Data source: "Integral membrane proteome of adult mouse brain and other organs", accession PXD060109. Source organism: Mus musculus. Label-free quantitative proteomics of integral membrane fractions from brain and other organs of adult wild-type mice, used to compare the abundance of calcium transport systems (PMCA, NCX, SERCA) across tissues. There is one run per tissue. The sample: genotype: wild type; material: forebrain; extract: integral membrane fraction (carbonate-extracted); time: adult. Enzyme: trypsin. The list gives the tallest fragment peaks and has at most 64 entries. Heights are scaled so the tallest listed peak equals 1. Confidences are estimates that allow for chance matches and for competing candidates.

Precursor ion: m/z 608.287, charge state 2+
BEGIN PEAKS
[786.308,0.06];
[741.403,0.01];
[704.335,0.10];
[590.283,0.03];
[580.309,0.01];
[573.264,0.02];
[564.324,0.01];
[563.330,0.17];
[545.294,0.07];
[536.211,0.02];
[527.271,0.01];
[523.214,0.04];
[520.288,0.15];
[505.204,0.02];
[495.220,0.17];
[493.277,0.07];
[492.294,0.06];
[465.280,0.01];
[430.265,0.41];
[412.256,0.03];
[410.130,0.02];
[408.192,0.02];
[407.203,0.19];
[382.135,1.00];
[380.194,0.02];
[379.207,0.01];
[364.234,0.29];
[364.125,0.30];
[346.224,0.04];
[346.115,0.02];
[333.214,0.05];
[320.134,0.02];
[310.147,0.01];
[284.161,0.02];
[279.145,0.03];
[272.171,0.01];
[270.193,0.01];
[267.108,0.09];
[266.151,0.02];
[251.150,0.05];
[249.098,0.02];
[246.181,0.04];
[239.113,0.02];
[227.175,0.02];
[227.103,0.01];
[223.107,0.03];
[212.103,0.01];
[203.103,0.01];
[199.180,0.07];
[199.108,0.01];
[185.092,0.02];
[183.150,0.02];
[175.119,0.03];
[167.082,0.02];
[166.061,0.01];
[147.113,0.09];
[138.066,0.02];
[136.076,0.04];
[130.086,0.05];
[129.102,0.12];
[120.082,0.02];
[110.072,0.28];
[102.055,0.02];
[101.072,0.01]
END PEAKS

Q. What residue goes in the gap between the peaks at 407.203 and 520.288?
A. The gap comes to 113.085. The residue that fits is leucine or isoleucine (L/I), residue mass 113.084.

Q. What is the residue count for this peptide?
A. Length: 10 residues.

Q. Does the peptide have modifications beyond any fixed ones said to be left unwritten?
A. Modified: yes (trioxidation on C5).

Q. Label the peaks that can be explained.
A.
y4: 430.265
b3: 407.203
b4: 520.288
y1-H2O: 129.102
y1: 147.113
y5: 545.294
b6: 786.308
a4: 492.294
y3: 333.214
y1-NH3: 130.086
y2: 246.181
imm. Y: 136.076
y4-H2O: 412.256
a2: 223.107
PSV-H2O internal: 266.151
PSV internal: 284.161
RLC[+47.9847]D internal: 536.211
a3: 379.207

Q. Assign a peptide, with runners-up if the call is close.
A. SYRLC[+47.9847]DPSVK
Estimated confidence: fairly confident
Alternatives: none in contention

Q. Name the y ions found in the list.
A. y1, y2, y3, y4 and y5.

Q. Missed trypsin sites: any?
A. 1, located after R3.

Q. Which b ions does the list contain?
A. b3, b4 and b6.